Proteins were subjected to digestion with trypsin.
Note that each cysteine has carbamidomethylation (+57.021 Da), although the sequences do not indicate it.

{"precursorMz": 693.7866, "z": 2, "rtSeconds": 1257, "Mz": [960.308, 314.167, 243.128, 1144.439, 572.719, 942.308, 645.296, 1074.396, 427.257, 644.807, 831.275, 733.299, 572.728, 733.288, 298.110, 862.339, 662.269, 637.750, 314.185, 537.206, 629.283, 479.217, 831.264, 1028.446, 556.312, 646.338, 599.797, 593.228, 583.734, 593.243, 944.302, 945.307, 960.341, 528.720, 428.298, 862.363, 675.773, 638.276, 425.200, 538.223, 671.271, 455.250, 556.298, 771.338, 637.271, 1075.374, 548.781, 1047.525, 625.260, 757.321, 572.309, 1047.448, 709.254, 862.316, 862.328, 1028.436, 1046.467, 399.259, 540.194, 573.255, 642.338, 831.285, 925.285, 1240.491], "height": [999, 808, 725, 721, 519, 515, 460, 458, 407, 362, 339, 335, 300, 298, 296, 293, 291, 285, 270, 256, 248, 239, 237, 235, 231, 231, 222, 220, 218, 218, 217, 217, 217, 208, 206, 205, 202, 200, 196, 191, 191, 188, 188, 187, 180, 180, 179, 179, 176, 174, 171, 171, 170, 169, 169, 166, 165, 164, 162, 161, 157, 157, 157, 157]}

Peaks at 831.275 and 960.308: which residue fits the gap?
For a gap of 129.033, the match is glutamate (E), with residue mass 129.043.

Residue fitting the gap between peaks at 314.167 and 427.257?
The peaks are 113.090 apart, matching leucine or isoleucine (L/I) with residue mass 113.084.

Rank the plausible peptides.
LEALECS(+79.97)NNEK
Probability: 99%

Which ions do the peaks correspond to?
{"b3+": 314.167, "a4+": 399.259, "b4+": 427.257, "y8++": 537.206, "b5+": 556.298, "y9++": 572.719, "y5-H3PO4+": 573.255, "precursor-H3PO4++": 644.807, "y6-H3PO4+": 733.288, "y6+": 831.275, "y7-H3PO4+": 862.339, "y7-H2O+": 942.308, "y7+": 960.308, "y9-H3PO4+": 1046.467, "y9+": 1144.439}

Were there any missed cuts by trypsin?
No.

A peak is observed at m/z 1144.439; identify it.
m/z 1144.439 is y9+: the last 9 residues (ALECSNNEK), charge 1+.

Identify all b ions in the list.
b3, b4 and b5.